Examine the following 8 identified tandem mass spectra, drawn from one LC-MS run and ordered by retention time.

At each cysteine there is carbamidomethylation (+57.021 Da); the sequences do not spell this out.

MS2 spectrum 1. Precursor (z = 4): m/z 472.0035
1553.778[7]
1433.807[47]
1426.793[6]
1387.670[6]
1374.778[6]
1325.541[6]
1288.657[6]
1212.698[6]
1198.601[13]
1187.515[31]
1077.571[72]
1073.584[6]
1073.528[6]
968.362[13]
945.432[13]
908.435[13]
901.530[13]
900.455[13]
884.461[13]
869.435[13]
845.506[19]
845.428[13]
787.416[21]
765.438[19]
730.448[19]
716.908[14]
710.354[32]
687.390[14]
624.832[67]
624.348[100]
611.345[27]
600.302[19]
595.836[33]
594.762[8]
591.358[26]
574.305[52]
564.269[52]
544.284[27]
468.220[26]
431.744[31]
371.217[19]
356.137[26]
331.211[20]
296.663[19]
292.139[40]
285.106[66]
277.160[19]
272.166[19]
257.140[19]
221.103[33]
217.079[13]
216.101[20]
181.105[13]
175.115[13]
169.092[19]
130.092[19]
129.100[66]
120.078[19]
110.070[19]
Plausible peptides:
- M[+15.9949]HAPGKGLSQSALPYRR 0.90
Mass error: +3.2 ppm; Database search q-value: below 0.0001; Taxon: Cyprinus carpio; Order not fixed by the main ion series: M1-H2, G5-K6, S9-Q10, S11-R17
Fragment ions: [(110.070, "immonium H"), (221.103, "b(2)-CH4SO"), (285.106, "b(2)"), (292.139, "b(3)-CH4SO"), (356.137, "b(3)"), (431.744, "y(7) 2+"), (574.305, "y(4)-NH3"), (595.836, "y(10) 2+"), (624.348, "y(11) 2+"), (687.390, "y(5)-NH3"), (716.908, "y(13) 2+"), (765.438, "y(14) 2+"), (1077.571, "y(9)")]

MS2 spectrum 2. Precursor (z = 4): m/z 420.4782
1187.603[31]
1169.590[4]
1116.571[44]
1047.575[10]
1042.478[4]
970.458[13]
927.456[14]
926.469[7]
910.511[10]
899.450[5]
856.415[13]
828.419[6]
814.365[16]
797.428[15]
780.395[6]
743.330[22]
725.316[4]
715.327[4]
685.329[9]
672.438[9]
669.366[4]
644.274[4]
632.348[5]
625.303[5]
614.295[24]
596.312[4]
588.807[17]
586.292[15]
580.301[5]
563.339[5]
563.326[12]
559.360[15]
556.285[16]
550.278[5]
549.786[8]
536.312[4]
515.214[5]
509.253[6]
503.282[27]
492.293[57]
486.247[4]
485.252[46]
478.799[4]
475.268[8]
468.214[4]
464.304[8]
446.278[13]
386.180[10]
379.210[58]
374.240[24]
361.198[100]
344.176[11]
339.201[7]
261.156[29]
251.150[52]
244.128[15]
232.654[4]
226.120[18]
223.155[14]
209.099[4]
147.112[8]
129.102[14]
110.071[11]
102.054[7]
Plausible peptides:
- HLQLAVRNDEELNK 0.99
Mass error: +2.3 ppm; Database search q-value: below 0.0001; Order not fixed by the main ion series: H1-L2, R7-D9
Fragment ions: [(102.054, "immonium E"), (110.071, "immonium H"), (129.102, "y(1)-H2O"), (147.112, "y(1)"), (223.155, "a(2)"), (244.128, "y(2)-NH3"), (251.150, "b(2)"), (261.156, "y(2)"), (361.198, "b(3)-H2O"), (374.240, "y(3)"), (379.210, "b(3)"), (386.180, "RND internal"), (475.268, "b(4)-NH3"), (492.293, "b(4)"), (503.282, "y(4)"), (509.253, "y(8) 2+"), (549.786, "y(9)-H2O 2+"), (550.278, "y(9)-NH3 2+"), (563.326, "b(5)"), (580.301, "b(10)-NH3 2+"), (588.807, "b(10) 2+"), (1047.575, "b(9)"), (1116.571, "y(9)"), (1169.590, "y(10)-H2O"), (1187.603, "y(10)")]

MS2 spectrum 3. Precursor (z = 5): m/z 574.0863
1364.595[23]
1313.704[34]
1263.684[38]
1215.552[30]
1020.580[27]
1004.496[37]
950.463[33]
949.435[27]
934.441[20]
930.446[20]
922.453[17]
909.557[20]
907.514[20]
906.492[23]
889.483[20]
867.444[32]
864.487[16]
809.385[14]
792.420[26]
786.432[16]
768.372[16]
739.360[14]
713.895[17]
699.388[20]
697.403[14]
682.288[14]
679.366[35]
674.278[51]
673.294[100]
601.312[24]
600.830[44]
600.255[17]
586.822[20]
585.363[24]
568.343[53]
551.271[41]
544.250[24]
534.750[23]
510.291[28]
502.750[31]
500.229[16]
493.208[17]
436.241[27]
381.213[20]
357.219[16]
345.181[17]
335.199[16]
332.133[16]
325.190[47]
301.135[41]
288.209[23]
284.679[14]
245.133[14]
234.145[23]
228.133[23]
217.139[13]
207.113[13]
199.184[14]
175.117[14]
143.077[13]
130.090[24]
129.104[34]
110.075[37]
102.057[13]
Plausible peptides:
- TREGNDLYHEM[+15.9949]IESGVINLKDTTSK 0.90
Mass error: +4.8 ppm; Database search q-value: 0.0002; Order not fixed by the main ion series: R2-D6, L7-Y8, H9-E10, M11-V16, N18-L19, S24-K25
Fragment ions: [(102.057, "immonium E"), (129.104, "y(1)-H2O"), (234.145, "y(2)"), (335.199, "y(3)"), (436.241, "y(4)"), (510.291, "y(9) 2+"), (534.750, "b(9)-H2O 2+"), (551.271, "y(5)"), (673.294, "b(6)"), (679.366, "y(6)"), (768.372, "b(7)-H2O"), (906.492, "y(8)"), (922.453, "y(24) 3+"), (949.435, "b(8)"), (1215.552, "b(10)")]

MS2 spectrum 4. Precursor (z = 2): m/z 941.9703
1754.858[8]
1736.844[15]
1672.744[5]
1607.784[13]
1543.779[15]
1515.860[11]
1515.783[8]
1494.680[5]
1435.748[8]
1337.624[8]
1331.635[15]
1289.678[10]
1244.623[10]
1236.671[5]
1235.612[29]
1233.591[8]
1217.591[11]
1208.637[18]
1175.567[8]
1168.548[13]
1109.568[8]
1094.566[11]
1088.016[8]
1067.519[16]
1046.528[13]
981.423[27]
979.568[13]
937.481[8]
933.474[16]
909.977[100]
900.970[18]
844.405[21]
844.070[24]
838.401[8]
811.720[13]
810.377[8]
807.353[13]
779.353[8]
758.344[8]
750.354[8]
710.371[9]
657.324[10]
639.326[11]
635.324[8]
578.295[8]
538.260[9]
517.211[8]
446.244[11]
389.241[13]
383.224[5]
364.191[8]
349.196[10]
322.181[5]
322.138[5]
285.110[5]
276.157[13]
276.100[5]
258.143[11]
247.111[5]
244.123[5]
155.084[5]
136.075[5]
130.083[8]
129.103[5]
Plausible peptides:
- ATM[+15.9949]QNLNDRLASYLEK 0.99
Mass error: +0.3 ppm; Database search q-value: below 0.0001; Order not fixed by the main ion series: A1-Q4, N5-L6, R9-L10
Fragment ions: [(129.103, "y(1)-H2O"), (136.075, "immonium Y"), (155.084, "b(2)-H2O"), (258.143, "y(2)-H2O"), (276.157, "y(2)"), (322.138, "ASY internal"), (389.241, "y(3)"), (639.326, "y(5)"), (657.324, "b(12)-H2O 2+"), (710.371, "y(6)"), (909.977, "prec-CH4SO 2+"), (933.474, "prec-NH3 2+"), (979.568, "y(8)"), (1094.566, "y(9)"), (1109.568, "b(10)-CH4SO"), (1208.637, "y(10)"), (1244.623, "b(11)"), (1331.635, "b(12)"), (1435.748, "y(12)"), (1494.680, "b(13)"), (1543.779, "b(14)-CH4SO"), (1607.784, "b(14)"), (1736.844, "b(15)")]

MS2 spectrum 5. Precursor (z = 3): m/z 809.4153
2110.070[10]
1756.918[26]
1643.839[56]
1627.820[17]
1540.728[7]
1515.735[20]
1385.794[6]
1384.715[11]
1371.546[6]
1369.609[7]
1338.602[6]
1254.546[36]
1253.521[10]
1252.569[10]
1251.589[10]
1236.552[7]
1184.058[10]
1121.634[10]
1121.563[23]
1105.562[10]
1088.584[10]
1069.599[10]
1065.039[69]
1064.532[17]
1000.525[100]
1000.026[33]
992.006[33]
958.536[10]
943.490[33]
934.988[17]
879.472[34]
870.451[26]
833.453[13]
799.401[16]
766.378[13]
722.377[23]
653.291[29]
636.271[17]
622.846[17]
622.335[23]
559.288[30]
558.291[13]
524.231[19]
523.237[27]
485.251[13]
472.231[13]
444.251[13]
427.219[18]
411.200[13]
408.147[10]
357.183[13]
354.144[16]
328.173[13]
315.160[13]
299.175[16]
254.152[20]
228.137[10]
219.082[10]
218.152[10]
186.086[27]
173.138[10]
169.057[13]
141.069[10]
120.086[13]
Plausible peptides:
- ANLENQIAEAEERGELAVRDAK 0.90
Mass error: +1.8 ppm; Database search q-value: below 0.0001; Order not fixed by the main ion series: A1-N2, N5-Q6, A8-E9, A10-E11, E12-R13, G14-D20, A21-K22
Fragment ions: [(169.057, "b(2)-NH3"), (186.086, "b(2)"), (218.152, "y(2)"), (299.175, "b(3)"), (315.160, "y(3)-H2O"), (622.335, "y(11) 2+"), (653.291, "b(6)-NH3"), (722.377, "y(13) 2+"), (766.378, "b(7)-NH3"), (870.451, "y(16)-NH3 2+"), (958.536, "y(9)"), (1000.026, "y(18) 2+"), (1064.532, "y(19) 2+"), (1643.839, "y(15)"), (1756.918, "y(16)"), (2110.070, "y(19)-H2O")]

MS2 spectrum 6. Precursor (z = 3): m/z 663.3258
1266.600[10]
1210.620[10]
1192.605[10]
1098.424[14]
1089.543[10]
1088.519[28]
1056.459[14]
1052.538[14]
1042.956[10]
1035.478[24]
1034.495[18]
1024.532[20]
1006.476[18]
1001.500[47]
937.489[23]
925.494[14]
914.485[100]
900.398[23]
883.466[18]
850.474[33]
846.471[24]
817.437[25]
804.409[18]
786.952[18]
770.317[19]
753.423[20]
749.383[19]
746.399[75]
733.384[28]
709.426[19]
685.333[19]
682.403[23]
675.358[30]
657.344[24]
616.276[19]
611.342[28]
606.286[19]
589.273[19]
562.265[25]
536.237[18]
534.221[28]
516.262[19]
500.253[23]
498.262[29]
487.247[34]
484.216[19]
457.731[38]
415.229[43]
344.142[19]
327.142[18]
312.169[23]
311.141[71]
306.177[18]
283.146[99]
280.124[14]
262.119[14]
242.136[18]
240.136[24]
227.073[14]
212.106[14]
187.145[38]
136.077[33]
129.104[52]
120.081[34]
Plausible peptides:
- YFASFGNLSSPAAIM[+15.9949]GNPK 0.98
Mass error: +2.3 ppm; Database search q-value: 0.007; Order not fixed by the main ion series: Y1-F2, A3-F5, G6-L8, G16-K19
Fragment ions: [(120.081, "immonium F"), (129.104, "y(1)-H2O"), (136.077, "immonium Y"), (240.136, "PAA internal"), (283.146, "a(2)"), (311.141, "b(2)"), (415.229, "y(4)"), (500.253, "PAAIM[+15.9949] internal"), (562.265, "y(5)"), (616.276, "b(5)"), (675.358, "y(6)"), (746.399, "y(7)"), (753.423, "y(8)-CH4SO"), (770.317, "b(7)-NH3"), (817.437, "y(8)"), (914.485, "y(9)"), (1001.500, "y(10)"), (1056.459, "b(10)-H2O"), (1088.519, "y(11)")]

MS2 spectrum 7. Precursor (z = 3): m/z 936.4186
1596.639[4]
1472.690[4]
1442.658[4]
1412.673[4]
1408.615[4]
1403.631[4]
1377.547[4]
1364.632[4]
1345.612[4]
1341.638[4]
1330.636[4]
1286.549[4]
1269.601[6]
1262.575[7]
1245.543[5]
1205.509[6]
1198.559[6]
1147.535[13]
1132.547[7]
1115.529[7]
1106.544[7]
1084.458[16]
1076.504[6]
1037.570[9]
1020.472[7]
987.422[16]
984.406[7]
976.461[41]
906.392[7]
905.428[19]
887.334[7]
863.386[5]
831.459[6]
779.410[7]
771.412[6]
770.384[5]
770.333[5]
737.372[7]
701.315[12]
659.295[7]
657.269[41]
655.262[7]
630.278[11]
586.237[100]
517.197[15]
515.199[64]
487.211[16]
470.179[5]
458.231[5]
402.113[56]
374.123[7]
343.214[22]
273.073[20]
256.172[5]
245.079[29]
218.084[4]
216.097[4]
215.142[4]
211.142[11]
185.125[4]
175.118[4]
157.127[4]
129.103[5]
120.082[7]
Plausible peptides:
- [+42.0106]-DEEIAALVVDNGSGMCKAGFAGDDAPR 0.85
Mass error: -7.1 ppm; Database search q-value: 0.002; Taxon: Cyprinus carpio; Order not fixed by the main ion series: D1-G12, S13-G14, M15-K17, G19-F20, G22-D23, A25-P26
Fragment ions: [(120.082, "immonium F"), (175.118, "y(1)"), (343.214, "y(3)"), (458.231, "y(4)"), (630.278, "y(6)"), (701.315, "y(7)"), (770.333, "y(15) 2+"), (905.428, "y(9)"), (976.461, "y(10)"), (1412.673, "b(14)")]

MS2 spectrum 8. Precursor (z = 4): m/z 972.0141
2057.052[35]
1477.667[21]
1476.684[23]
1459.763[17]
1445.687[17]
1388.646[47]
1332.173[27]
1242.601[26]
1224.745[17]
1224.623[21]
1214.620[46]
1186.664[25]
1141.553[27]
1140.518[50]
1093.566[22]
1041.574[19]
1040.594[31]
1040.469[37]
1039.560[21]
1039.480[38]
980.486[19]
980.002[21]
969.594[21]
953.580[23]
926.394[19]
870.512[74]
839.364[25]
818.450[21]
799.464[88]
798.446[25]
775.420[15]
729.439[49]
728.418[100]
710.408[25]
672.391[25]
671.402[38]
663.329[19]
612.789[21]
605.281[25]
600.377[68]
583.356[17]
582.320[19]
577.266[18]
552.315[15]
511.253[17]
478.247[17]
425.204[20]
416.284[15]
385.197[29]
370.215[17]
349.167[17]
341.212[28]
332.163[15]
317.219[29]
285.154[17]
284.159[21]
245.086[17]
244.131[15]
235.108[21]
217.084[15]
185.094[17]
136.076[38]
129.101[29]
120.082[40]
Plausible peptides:
- [+42.0106]-ADRGYSFSLTTFSPSGKLVQIEYALAAVAAGAPSVGIK 0.90
Mass error: -2.2 ppm; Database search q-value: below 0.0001; Order not fixed by the main ion series: A1-F7, T11-F12, S13-V19, Q20-A24, L25-A26, A27-V28, P33-S34, G36-K38
Fragment ions: [(120.082, "immonium F"), (129.101, "y(1)-H2O"), (136.076, "immonium Y"), (235.108, "SF internal"), (284.159, "PSV internal"), (317.219, "y(3)"), (416.284, "y(4)"), (583.356, "y(6)-NH3"), (600.377, "y(6)"), (612.789, "b(11)-NH3 2+"), (671.402, "y(7)"), (710.408, "y(8)-H2O"), (728.418, "y(8)"), (799.464, "y(9)"), (839.364, "b(7)"), (870.512, "y(10)"), (926.394, "b(8)"), (1039.480, "b(9)"), (1040.594, "y(12)"), (1140.518, "b(10)"), (1224.745, "y(14)"), (1388.646, "b(12)"), (2057.052, "b(19)")]

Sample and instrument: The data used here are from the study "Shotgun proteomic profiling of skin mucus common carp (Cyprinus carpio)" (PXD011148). organism=Cyprinus carpio. The study examines how common carp skin mucus proteins change after exposure to the ciliate parasite Ichthyophthirius multifiliis. Fish were exposed by cohabitation with naturally infected gourami, and their skin mucus was sampled at 1 and 9 days post-exposure, alongside non-exposed controls (3 fish per group). The protease here was trypsin. Instrument = TripleTOF 5600.